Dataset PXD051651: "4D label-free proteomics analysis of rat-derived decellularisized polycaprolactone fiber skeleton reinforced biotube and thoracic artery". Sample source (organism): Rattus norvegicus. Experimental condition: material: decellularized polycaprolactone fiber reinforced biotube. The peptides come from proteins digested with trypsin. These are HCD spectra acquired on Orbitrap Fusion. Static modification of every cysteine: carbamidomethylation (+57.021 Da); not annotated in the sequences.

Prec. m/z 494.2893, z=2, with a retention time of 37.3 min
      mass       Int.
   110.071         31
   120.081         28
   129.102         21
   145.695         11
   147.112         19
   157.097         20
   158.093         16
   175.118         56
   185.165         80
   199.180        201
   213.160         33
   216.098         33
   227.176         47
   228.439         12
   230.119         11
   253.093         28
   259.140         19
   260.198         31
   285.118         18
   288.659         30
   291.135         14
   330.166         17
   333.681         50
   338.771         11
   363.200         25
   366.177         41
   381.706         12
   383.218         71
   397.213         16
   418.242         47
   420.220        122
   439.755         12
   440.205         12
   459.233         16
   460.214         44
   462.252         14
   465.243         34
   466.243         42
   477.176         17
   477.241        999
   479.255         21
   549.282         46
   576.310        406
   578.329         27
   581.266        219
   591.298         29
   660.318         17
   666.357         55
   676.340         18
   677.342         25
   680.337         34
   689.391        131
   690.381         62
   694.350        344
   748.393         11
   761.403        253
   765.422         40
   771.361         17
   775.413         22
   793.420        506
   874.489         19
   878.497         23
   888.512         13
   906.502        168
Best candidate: LIAVESDLK
Confidence: good, 90%
Modifications: none; Chemical formula: C44H78N10O15; Intensity explained: 13%; Backbone bonds with an ion: 6 of 8; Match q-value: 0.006; Source protein: Collectin-12 (Colec12, Q4V885); Location: 83-91; Precursor neutral mass: 986.564 Da; Order not fixed by the main ion series: A3-V4, S6-D7
Annotated peaks: {"y7+": 761.403, "a2+": 199.180, "b2+": 227.176, "y2+": 260.198, "y5+": 591.298, "y1-H2O+": 129.102, "y8+": 874.489, "y1+": 147.112, "y4+": 462.252}
Likely co-fragmented peptide: SQIHDIVLVGGSTR, 3+, precursor 494.61. Ions: y1+ 175.118, b2+ 216.098, y3+ 363.200, y4+ 420.220, b4+ 466.243, y5+ 477.241, y6+ 576.310, b5+ 581.266, y7+ 689.391, b6+ 694.350, b7+ 793.420, b8+ 906.502